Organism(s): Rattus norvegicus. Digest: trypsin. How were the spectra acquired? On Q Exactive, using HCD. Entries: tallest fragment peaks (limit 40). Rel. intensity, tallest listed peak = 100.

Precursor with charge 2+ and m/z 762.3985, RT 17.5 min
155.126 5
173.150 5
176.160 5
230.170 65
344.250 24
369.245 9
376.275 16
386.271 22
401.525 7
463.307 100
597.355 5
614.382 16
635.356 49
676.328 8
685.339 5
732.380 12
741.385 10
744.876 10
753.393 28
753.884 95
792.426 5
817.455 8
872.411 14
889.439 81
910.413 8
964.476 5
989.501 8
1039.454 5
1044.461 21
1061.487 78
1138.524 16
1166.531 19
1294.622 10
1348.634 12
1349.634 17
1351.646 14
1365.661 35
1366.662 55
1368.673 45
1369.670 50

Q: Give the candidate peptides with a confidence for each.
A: (+229.16)-RVEC(+57.02)DGDSK(+229.16) (confidence 99%)

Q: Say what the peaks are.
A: 463.307 -> y(2), 753.884 -> p-NH3²⁺, 889.439 -> b(5), 1061.487 -> b(7), 230.170 -> tag ion, 635.356 -> y(4), 753.393 -> p-H2O²⁺, 386.271 -> b(1), 1044.461 -> b(7)-NH3, 1138.524 -> y(8), 376.275 -> y(1), 614.382 -> b(3), 872.411 -> b(5)-NH3, 910.413 -> y(6), 597.355 -> b(3)-NH3, 1039.454 -> y(7)